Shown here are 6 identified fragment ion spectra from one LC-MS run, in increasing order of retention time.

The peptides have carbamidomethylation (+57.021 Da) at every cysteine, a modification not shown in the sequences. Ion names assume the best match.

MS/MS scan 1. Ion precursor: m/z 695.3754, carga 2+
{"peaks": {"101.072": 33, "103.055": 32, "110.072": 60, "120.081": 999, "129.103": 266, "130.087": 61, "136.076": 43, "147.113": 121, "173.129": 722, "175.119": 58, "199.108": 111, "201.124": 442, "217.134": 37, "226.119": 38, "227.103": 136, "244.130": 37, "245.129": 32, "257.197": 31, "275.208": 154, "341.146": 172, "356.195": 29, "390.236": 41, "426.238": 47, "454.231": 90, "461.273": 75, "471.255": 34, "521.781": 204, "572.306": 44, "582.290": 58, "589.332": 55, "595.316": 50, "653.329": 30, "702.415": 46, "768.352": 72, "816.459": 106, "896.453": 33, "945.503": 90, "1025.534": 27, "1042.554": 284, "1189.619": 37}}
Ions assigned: y1 = 147.113 | y2 = 275.208 | y3 = 390.236 | y4 = 461.273 | y5 = 589.332 | y6 = 702.415 | y7 = 816.459 | y8 = 945.503 | y9 = 1042.554 | y9^2 = 521.781 | y10 = 1189.619 | y10^2 = 595.316 | b2 = 201.124 | y1-H2O = 129.103 | y1-NH3 = 130.087 | y2-H2O = 257.197 | y5-NH3 = 572.306 | y9-NH3 = 1025.534 | a2 = 173.129 | int PE-CO = 199.108 | int FP-CO = 217.134 | int PE = 227.103 | int DK = 244.130 | int FP = 245.129 | int PEN = 341.146 | int NLQ = 356.195 | int PENL = 454.231 | int PENLQ = 582.290 | int PENLQA = 653.329 | imm Q = 101.072 | imm F = 120.081
Assignment: SLFPENLQADKK, 0.99
Mods: none
Species: Homo sapiens
Residues the ladder does not order: S1-L2

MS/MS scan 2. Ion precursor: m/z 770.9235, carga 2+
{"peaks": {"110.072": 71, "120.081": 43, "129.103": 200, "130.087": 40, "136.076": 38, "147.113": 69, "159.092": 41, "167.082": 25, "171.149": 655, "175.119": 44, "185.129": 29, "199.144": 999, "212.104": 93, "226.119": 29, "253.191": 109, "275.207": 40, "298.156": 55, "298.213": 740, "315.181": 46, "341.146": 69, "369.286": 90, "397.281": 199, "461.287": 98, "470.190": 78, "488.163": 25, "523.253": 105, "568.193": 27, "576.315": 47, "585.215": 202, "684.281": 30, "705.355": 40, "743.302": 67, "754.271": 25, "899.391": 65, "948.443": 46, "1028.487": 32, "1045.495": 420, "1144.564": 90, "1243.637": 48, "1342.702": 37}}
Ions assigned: y1 = 147.113 | y2 = 275.207 | y3 = 461.287 | y4 = 576.315 | y5 = 705.355 | y7 = 948.443 | y8 = 1045.495 | y8^2 = 523.253 | y9 = 1144.564 | y10 = 1243.637 | y11 = 1342.702 | b2 = 199.144 | b3 = 298.213 | b4 = 397.281 | y1-H2O = 129.103 | y1-NH3 = 130.087 | a2 = 171.149 | a4 = 369.286 | int PN = 212.104 | int WK = 315.181 | int PNE = 341.146 | int PNEE = 470.190 | int NEED = 488.163 | int PNEED = 585.215 | imm W = 159.092
Assignment: VVVVVPNEEDWKK, 0.99
Mods: none
Species: Homo sapiens
Residues the ladder does not order: N7-E8

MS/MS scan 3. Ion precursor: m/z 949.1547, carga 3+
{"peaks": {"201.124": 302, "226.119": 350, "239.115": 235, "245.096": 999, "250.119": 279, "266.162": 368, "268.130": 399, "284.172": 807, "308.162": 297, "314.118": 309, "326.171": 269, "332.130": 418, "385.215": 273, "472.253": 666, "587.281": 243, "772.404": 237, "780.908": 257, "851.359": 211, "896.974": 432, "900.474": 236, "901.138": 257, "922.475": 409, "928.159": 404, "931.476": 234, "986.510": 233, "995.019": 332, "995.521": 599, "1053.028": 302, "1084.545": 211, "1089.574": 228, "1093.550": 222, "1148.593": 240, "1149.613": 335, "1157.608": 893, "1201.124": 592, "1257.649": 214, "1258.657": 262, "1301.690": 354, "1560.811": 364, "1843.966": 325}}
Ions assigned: y2 = 284.172 | y3 = 385.215 | y4 = 472.253 | y5 = 587.281 | y13 = 1560.811 | y13^2 = 780.908 | y16^2 = 995.019 | y19^2 = 1157.608 | y20^2 = 1201.124 | y21^2 = 1257.649 | b2 = 245.096 | b3 = 332.130 | y2-H2O = 266.162 | y13-NH3^2 = 772.404 | y15-NH3^2 = 922.475 | y16-NH3^2 = 986.510 | y19-H2O^2 = 1148.593 | b3-CH4SO = 268.130 | b3-H2O = 314.118 | int SL = 201.124 | int TH = 239.115 | int PID = 326.171 | y16^2 13C = 995.521
Assignment: M(ox)PSLSPIDKNWPSRPYLFLDSTHK, 0.90
Mods: oxidation on M1
Species: Homo sapiens
Residues the ladder does not order: M1-P2, P6-D8, K9-W11, P12-L19, H23-K24

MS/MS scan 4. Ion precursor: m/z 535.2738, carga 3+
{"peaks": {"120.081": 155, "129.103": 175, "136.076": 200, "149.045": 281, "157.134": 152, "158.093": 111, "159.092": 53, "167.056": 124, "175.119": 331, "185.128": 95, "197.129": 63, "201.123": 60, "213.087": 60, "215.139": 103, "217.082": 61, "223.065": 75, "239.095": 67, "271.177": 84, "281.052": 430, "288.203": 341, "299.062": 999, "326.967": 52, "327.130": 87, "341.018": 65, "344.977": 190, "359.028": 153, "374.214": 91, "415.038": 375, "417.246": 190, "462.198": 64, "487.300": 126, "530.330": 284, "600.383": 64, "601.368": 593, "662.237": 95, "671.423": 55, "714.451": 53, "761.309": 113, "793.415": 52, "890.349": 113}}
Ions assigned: y1 = 175.119 | y2 = 288.203 | y3 = 417.246 | y4 = 530.330 | y5 = 601.368 | y6 = 714.451 | b2 = 197.129 | b7 = 761.309 | b8 = 890.349 | y1-NH3 = 158.093 | y2-NH3 = 271.177 | int PDN = 327.130 | int PDNYGD = 662.237 | imm Y = 136.076
Assignment: VPDNYGDEIAIELR, 0.99
Mods: none
Species: Homo sapiens
Residues the ladder does not order: V1-P2, D3-D7

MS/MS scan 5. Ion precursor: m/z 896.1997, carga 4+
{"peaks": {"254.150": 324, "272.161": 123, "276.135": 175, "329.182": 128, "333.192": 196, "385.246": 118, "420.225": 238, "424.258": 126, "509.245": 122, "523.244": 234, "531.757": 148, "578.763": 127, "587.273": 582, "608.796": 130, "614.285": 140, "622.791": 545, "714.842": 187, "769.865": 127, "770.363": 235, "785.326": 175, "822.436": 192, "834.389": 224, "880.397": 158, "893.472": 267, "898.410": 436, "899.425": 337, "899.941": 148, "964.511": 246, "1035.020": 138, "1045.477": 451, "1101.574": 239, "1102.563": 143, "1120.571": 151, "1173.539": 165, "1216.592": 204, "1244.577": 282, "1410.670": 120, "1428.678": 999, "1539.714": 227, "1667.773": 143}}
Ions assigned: y2 = 333.192 | y3 = 420.225 | y7 = 822.436 | y8 = 893.472 | y9 = 964.511 | y10 = 1101.574 | y11 = 1216.592 | y11^2 = 608.796 | y13 = 1428.678 | y13^2 = 714.842 | y19^2 = 1035.020 | b7 = 785.326 | b8 = 898.410 | b9 = 1045.477 | b9^2 = 523.244 | b10 = 1173.539 | b10^2 = 587.273 | b11 = 1244.577 | b11^2 = 622.791 | y13-H2O = 1410.670 | y14-NH3 = 1539.714 | y14-H2O^2 = 769.865 | y14-NH3^2 = 770.363 | y15-NH3 = 1667.773 | y15-NH3^2 = 834.389 | b8-H2O = 880.397 | b10-NH3^2 = 578.763 | int IGT-H2O = 254.150 | int IGT = 272.161 | int FQ = 276.135 | int GIGT = 329.182 | int IGTL = 385.246
Assignment: KMEHDGSLFQAVGIGTLLQQPDDHAATTSLSWK, 0.90
Mods: none
Species: Homo sapiens
Residues the ladder does not order: K1-S7, V12-I14, G15-Q20, P21-D22, T27-L30, W32-K33

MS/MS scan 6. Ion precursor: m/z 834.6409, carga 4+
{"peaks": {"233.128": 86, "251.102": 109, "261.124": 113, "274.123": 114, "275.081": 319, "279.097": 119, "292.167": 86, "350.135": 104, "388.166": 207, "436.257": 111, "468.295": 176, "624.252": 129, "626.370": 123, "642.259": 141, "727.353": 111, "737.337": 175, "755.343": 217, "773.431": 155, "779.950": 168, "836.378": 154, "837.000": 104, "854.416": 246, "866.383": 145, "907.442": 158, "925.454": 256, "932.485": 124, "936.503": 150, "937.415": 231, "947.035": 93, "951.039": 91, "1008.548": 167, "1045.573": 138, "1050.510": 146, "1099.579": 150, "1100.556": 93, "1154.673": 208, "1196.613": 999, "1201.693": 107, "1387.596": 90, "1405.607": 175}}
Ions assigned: y4 = 468.295 | y6 = 626.370 | y7 = 773.431 | y8 = 936.503 | y10 = 1196.613 | b6 = 642.259 | b7 = 755.343 | b8 = 854.416 | b9 = 925.454 | b13 = 1405.607 | b6-H2O = 624.252 | b7-H2O = 737.337 | b9-H2O = 907.442 | b13-H2O = 1387.596 | a7 = 727.353 | int PY-CO = 233.128 | int YD-CO = 251.102 | int PY = 261.124 | int LC = 274.123 | int CN = 275.081 | int YD = 279.097 | int AYD = 350.135 | int LCN = 388.166
Assignment: ENGFHGLVAYDSDYALCNIPYYFSAHALK, 0.90
Mods: only the fixed ones
Species: Homo sapiens
Residues the ladder does not order: E1-G6, Y10-D13, Y14-I19, P20-Y21, S24-A25, H26-K29

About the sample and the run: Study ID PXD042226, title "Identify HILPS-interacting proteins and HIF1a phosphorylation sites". The sample was obtained from Homo sapiens. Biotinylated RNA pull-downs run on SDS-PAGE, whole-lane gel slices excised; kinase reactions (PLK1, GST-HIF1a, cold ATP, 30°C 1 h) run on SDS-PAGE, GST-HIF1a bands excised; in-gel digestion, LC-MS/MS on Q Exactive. Experimental condition: material: in vitro kinase reaction (recombinant GST-HIF1a); treatment: kinase: PLK1 T210D (active). Proteins were cut into peptides with trypsin. MS/MS on Q Exactive, fragmentation by HCD.